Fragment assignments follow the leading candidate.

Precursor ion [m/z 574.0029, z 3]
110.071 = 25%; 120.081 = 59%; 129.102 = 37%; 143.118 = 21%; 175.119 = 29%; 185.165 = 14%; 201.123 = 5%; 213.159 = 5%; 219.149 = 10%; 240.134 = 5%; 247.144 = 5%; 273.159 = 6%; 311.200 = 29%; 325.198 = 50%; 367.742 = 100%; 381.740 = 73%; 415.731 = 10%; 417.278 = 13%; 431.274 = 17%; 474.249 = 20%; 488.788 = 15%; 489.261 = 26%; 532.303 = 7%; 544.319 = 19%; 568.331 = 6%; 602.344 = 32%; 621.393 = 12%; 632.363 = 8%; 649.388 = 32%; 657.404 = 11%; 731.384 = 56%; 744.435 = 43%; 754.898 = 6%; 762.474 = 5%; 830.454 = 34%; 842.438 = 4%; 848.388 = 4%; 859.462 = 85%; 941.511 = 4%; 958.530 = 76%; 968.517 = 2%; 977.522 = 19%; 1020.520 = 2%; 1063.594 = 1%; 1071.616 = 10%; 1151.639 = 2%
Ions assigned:
ion	m/z
y1 +R	175.119
y4 +QQL	544.319
y5 +L	657.404
y6 +S	744.435
y7 +D	859.462
y8 +V	958.530
y9 +L	1071.616
b5	649.388
b5++	325.198
b6 +L	762.474
b6++	381.740
b7++ +V	431.274
b8++ +D	488.788
b9 +S	1063.594
b9++	532.303
y7-NH3	842.438
y8-NH3	941.511
b5-NH3	632.363
a5	621.393
parent-NH3+++	568.331
LV-CO internal	185.165
SL internal	201.123
LV internal	213.159
immonium H	110.071
Potential peptides: {"KRLNHLVDSLQQLR": "99%"}
Calculated monoisotopic mass: 1718.9904 Da | Error: -2.0 ppm | Protein match: Nuclear pore complex protein Nup214 (NUP214, P35658) | Position in protein: 873-886 | Taxon: Homo sapiens | Measured neutral mass: 1718.987 Da | Order taken from the database: K1-H5, Q11-L13

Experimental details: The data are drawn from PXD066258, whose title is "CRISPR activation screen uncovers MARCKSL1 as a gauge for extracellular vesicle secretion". Sampled organism(s): Homo sapiens. Cleaved with trypsin. Fragmentation | HCD.